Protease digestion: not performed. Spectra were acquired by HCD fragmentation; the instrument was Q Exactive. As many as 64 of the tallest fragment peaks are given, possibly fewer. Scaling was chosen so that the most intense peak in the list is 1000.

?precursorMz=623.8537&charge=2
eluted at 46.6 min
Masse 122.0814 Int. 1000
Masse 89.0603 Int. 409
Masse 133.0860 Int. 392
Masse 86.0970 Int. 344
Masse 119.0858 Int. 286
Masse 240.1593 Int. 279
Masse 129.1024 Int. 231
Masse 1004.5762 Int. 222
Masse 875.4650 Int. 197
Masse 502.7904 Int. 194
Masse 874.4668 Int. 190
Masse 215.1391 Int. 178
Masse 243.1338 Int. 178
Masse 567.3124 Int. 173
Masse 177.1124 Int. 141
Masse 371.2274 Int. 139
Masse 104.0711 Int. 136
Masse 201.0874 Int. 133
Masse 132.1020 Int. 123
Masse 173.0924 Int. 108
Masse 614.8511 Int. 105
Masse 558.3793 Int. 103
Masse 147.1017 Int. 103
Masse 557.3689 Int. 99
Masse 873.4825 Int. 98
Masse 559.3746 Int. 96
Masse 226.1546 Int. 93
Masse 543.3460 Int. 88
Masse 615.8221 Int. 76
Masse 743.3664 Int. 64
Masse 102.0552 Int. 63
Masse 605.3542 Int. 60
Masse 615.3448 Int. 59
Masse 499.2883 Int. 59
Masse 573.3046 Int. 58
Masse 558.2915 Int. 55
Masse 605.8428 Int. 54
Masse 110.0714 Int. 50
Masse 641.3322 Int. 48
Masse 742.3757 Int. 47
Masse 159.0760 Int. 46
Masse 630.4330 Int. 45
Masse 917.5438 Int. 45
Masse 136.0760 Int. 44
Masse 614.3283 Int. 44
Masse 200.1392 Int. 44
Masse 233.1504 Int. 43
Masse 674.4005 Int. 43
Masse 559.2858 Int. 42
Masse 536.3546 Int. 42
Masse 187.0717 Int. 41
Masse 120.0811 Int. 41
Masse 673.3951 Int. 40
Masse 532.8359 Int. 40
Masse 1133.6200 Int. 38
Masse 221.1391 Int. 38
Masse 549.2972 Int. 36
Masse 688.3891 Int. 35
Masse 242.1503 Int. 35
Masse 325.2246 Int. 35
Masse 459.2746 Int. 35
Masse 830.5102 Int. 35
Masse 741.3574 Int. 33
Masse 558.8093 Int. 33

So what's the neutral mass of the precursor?
Computed: 1245.693 Da. Method: (m/z − 1.00728) × 2.

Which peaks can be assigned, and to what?
132.1020 is y1, 233.1504 is y2, 630.4330 is y5, 830.5102 is y7, 917.5438 is y8, 459.2746 is y8++, 1004.5762 is y9, 502.7904 is y9++, 1133.6200 is y10, 567.3124 is y10++, 243.1338 is b2, 549.2972 is b10-H2O++, 215.1391 is a2, 614.8511 is precursor-H2O++, 615.3448 is precursor-NH3++, 86.0970 is imm(L/I), 102.0552 is imm(E)

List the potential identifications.
IESSAEKRLTL 0.99

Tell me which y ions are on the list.
y1, y2, y5, y7, y8, y9 and y10.

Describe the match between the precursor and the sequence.
theoretical_mz=623.8537; error=0.0 ppm.

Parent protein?
Forkhead box protein O1 (FOXO1, Q12778), residues 173 to 183.

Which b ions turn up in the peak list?
b2.